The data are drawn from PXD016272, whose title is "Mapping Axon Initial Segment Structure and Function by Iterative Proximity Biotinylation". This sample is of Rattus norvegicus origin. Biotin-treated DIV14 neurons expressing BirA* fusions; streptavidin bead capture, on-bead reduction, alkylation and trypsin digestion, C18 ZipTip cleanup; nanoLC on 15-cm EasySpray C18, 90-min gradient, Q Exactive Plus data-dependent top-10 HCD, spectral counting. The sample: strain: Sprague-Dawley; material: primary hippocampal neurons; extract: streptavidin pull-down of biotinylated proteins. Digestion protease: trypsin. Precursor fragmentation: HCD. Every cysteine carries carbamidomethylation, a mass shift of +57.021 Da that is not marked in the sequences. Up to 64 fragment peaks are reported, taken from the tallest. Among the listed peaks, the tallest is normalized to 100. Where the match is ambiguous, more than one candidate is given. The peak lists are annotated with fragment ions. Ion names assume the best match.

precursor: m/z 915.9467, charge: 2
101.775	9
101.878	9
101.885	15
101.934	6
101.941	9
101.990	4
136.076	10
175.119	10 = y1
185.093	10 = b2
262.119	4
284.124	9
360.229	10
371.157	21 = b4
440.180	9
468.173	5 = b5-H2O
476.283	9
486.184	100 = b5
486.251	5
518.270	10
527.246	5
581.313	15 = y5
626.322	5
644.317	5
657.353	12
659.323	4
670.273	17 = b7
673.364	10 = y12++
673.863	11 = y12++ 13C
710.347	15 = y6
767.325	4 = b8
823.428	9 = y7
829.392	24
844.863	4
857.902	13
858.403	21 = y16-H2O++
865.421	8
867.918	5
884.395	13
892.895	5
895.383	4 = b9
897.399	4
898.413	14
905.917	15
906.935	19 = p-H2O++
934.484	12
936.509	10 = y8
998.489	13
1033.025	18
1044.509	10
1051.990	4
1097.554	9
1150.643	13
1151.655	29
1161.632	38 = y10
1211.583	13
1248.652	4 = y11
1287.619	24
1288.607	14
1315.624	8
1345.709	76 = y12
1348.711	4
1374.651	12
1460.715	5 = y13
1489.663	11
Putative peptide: PSADDPSPQLLEFTSAR (prob. 99%)
Elemental formula: C79H123N21O29
Error: -0.4 ppm
Bond coverage: 11 of 16
From protein: Basement membrane-specific heparan sulfate proteoglycan core protein (Lama1, D4A409)
Residues: 213-229
Taxon: Rattus norvegicus
Measured neutral mass: 1829.879 Da
Order not shown by the fragments: P1-S2, A3-D4, F13-A16